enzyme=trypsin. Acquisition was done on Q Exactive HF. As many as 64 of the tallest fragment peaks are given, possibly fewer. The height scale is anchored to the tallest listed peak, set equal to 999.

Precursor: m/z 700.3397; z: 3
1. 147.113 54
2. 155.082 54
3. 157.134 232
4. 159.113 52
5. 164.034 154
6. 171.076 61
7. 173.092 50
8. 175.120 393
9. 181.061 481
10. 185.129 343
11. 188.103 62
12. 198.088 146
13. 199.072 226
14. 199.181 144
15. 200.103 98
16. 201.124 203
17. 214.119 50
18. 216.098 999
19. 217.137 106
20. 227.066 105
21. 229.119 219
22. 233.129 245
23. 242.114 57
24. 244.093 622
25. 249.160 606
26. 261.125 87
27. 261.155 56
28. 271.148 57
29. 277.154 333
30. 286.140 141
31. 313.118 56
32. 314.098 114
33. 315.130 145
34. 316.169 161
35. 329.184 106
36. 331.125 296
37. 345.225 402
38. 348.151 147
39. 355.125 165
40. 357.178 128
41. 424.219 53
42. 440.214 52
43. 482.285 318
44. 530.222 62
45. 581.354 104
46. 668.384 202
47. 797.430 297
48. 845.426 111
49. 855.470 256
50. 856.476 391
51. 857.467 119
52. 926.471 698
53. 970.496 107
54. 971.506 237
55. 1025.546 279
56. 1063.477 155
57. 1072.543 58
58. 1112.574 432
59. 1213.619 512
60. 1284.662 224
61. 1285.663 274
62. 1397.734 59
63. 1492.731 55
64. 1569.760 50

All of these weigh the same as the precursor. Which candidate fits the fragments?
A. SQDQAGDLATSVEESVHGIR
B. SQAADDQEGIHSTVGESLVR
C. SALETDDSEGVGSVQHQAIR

A, that is, SQDQAGDLATSVEESVHGIR. b and y ion matches: 15 for A, 2 for B and 1 for C.

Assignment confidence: near certain
Peaks accounted for:
m/z 175.120: y1+
m/z 345.225: y3+
m/z 482.285: y4+
m/z 581.354: y5+
m/z 668.384: y6+
m/z 797.430: y7+
m/z 926.471: y8+
m/z 1025.546: y9+
m/z 1112.574: y10+
m/z 1213.619: y11+
m/z 1284.662: y12+
m/z 1397.734: y13+
m/z 216.098: b2+
m/z 331.125: b3+
m/z 530.222: b5+
m/z 233.129: y4-NH3++
m/z 198.088: b2-H2O+
m/z 199.072: b2-NH3+
m/z 313.118: b3-H2O+
m/z 314.098: b3-NH3+
m/z 188.103: a2+
m/z 155.082: int AT-H2O
m/z 157.134: int LA-CO
m/z 173.092: int AT
m/z 185.129: int LA
m/z 200.103: int QA
m/z 201.124: int DL-CO
m/z 229.119: int DL
m/z 244.093: int QD
m/z 286.140: int GDL
m/z 315.130: int DQA
m/z 357.178: int AGDL
m/z 1285.663: y12+ isotope